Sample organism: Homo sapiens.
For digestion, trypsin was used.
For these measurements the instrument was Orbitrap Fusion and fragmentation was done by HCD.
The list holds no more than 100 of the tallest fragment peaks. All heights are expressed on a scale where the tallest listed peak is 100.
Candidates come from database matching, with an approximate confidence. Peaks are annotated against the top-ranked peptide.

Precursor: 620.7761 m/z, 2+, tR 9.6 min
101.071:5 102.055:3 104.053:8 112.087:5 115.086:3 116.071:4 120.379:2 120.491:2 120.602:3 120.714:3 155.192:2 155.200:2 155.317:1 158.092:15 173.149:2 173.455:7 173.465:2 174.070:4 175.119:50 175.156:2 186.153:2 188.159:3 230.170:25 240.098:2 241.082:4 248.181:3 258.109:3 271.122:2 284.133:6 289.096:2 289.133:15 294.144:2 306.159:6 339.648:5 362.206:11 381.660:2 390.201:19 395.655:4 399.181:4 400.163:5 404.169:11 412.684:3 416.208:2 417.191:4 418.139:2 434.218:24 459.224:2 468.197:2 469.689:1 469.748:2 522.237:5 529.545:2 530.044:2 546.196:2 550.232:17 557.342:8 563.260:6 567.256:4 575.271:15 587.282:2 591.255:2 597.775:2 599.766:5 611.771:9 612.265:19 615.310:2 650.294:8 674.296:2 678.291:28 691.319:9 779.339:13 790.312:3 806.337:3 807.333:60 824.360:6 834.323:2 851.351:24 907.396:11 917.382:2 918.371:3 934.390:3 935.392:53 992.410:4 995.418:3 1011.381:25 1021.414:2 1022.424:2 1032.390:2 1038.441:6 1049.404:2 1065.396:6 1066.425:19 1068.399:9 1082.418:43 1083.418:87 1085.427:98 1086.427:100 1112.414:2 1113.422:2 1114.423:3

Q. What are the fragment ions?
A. 175.12 y1 +R, 306.16 y2 +M, 434.22 y3 +Q, 563.26 y4 +E, 691.32 y5 +Q, 851.35 y6 +C(+57.02), 390.20 b1 +(+229.16)-C(+57.02), 550.23 b2 +C(+57.02), 678.29 b3 +Q, 807.33 b4 +E, 935.39 b5 +Q, 1066.43 b6 +M, 158.09 y1-NH3, 289.13 y2-NH3, 416.21 y3-H2O, 417.19 y3-NH3, 674.30 y5-NH3, 834.32 y6-NH3, 790.31 b4-NH3, 917.38 b5-H2O, 918.37 b5-NH3, 1049.40 b6-NH3, 362.21 a1, 522.24 a2, 650.29 a3, 779.34 a4, 907.40 a5, 1038.44 a6, 611.77 precursor-H2O(2+), 612.27 precursor-NH3(2+), 240.10 int(QE-H2O), 258.11 int(QE), 289.10 int(C(+57.02)Q), 418.14 int(C(+57.02)QE), 546.20 int(C(+57.02)QEQ), 101.07 Q immonium, 102.06 E immonium, 104.05 M immonium, 112.09 R-NH3 immonium, 230.17 tag ion

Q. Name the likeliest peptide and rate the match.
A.
1. (+229.16)-C(+57.02)C(+57.02)QEQMR (confidence 0.99)

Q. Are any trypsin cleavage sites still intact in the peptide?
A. None were missed.

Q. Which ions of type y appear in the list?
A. y1, y2, y3, y4, y5 and y6.